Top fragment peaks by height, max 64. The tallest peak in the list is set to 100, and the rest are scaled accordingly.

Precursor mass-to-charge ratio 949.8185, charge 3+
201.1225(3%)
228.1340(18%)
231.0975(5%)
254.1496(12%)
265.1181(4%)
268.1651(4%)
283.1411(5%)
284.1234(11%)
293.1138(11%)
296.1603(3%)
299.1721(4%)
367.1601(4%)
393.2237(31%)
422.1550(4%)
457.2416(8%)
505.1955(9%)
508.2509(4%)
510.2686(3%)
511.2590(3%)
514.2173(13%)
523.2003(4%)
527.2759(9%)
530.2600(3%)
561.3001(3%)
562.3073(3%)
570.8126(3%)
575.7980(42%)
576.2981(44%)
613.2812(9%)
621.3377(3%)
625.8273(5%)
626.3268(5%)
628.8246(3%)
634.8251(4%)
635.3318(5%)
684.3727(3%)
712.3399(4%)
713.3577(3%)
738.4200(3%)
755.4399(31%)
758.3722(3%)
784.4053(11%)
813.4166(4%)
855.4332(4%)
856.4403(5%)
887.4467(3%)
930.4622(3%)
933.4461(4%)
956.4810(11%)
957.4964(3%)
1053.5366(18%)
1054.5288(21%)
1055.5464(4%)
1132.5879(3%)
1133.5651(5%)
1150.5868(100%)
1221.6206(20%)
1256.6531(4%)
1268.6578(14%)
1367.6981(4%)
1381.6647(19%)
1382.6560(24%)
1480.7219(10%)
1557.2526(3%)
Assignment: GTLNAAKVPADTEVVC(cam)APPTAYIDFAR, probability 99%
PTMs: carbamidomethylation on C16
Molecular formula: C126H199N33O40S
Bond coverage: 14 of 26
Explained peaks:
201.1225(3%) <unassigned>
228.1340(18%) <int(LN)>
231.0975(5%) <int(TE)>
254.1496(12%) <b3-H2O+>
265.1181(4%) <unassigned>
268.1651(4%) <int(VPA)>
283.1411(5%) <unassigned>
284.1234(11%) <int(PAD)>
293.1138(11%) <unassigned>
296.1603(3%) <int(PPT)>
299.1721(4%) <int(LNA)>
367.1601(4%) <unassigned>
393.2237(31%) <y3+>
422.1550(4%) <unassigned>
457.2416(8%) <b5+>
505.1955(9%) <unassigned>
508.2509(4%) <y4+>
510.2686(3%) <b6-H2O+>
511.2590(3%) <b6-NH3+>
514.2173(13%) <int(PADTE)>
523.2003(4%) <unassigned>
527.2759(9%) <y9++>
530.2600(3%) <int(PPTAY)>
561.3001(3%) <b12-H2O++>
562.3073(3%) <unassigned>
570.8126(3%) <unassigned>
575.7980(42%) <y10++>
576.2981(44%) <y10++ iso1>
613.2812(9%) <int(PADTEV)>
621.3377(3%) <y5+>
625.8273(5%) <b13-H2O++>
626.3268(5%) <b13-H2O++ iso1>
628.8246(3%) <unassigned>
634.8251(4%) <b13++>
635.3318(5%) <b13++ iso1>
684.3727(3%) <b14++>
712.3399(4%) <unassigned>
713.3577(3%) <unassigned>
738.4200(3%) <b8-NH3+>
755.4399(31%) <b8+>
758.3722(3%) <unassigned>
784.4053(11%) <y6+>
813.4166(4%) <unassigned>
855.4332(4%) <y7+>
856.4403(5%) <y7+ iso1>
887.4467(3%) <unassigned>
930.4622(3%) <unassigned>
933.4461(4%) <unassigned>
956.4810(11%) <y8+>
957.4964(3%) <unassigned>
1053.5366(18%) <y9+>
1054.5288(21%) <unassigned>
1055.5464(4%) <unassigned>
1132.5879(3%) <y10-H2O+>
1133.5651(5%) <y10-NH3+>
1150.5868(100%) <y10+>
1221.6206(20%) <y11+>
1256.6531(4%) <unassigned>
1268.6578(14%) <b13+>
1367.6981(4%) <b14+>
1381.6647(19%) <y12+>
1382.6560(24%) <y12+ iso1>
1480.7219(10%) <y13+>
1557.2526(3%) <unassigned>

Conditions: Organism of origin: Homo sapiens. Pilot study comparing proteomics quantification strategies (label-free, tandem mass tag labelling and data-independent acquisition) on lung squamous cell carcinomas and adjacent lung tissues. This dataset is the label-free arm: four tumour and four adjacent non-tumour tissue samples, each split into 12 basic reversed-phase fractions and injected in duplicate. Recorded for this sample: material: lung tissue; clinical group: lung squamous cell carcinoma tumor; method: label-free LC-MS/MS, Q Exactive, basic reversed-phase fractionation; fraction: bRPLC fraction 12. Fragmentation: HCD.